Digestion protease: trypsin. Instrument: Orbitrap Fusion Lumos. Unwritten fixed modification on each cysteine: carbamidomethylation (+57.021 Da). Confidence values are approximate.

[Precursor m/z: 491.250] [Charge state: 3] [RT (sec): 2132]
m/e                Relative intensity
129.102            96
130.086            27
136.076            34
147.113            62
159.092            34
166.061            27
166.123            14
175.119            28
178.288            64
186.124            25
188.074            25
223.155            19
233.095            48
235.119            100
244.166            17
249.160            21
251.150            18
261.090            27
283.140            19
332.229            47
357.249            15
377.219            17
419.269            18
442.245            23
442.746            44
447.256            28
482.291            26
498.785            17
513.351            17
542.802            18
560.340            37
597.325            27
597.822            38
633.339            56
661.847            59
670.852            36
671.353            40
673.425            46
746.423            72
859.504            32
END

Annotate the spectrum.
* 147.11 = y1 +K
* 332.23 = y3 +GK
* 447.26 = y4 +D
* 560.34 = y5 +L
* 673.43 = y6 +L
* 859.50 = y7 +W
* 498.79 = y8++ +H
* 670.85 = y11++ +EQS
* 261.09 = b2 +ME
* 129.10 = y1-H2O
* 130.09 = y1-NH3
* 597.33 = y10-H2O++
* 597.82 = y10-NH3++
* 661.85 = y11-H2O++
* 233.10 = a2
* 159.09 = immonium W
* 671.35 = y11++ iso1

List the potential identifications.
1. MEQSHWLLDGKK (confidence 99%)